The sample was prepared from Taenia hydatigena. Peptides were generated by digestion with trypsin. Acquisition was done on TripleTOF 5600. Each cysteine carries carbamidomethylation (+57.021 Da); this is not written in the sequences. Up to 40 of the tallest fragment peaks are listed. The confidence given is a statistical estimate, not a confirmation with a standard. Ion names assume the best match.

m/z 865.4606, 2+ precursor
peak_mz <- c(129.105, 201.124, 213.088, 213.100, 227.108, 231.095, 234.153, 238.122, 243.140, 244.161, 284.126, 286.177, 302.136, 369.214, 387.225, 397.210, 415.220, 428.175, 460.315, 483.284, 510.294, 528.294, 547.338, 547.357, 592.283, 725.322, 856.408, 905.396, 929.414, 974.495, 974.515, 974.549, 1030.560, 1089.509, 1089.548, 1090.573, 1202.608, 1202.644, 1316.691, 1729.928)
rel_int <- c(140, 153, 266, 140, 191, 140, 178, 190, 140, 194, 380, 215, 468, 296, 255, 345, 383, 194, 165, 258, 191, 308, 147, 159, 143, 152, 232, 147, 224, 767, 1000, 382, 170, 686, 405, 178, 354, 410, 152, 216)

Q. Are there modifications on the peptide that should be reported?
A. No, none.

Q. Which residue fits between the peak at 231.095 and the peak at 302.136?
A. The gap amounts to 71.041; the matching residue is alanine (A) at residue mass 71.037.

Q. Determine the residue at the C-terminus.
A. Lysine, written K.

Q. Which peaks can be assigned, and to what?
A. 974.515 (y9), 302.136 (b3), 1202.644 (y11), 1089.548 (y10), 415.220 (b4), 284.126 (b3-H2O), 397.210 (b4-H2O), 528.294 (b5), 213.088 (b2-H2O), 387.225 (a4), 1729.928 (precursor), 286.177 (TAL internal), 510.294 (b5-H2O), 460.315 (y4), 201.124 (SL internal), 547.338 (y5), 231.095 (b2)

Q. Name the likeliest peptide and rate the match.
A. ETALLIDPENSSLLSK (very high, 99%)

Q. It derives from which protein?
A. Aminopeptidase (TcWFU_005036, A0ABR4Q402, Taenia crassiceps), residues 197 to 212.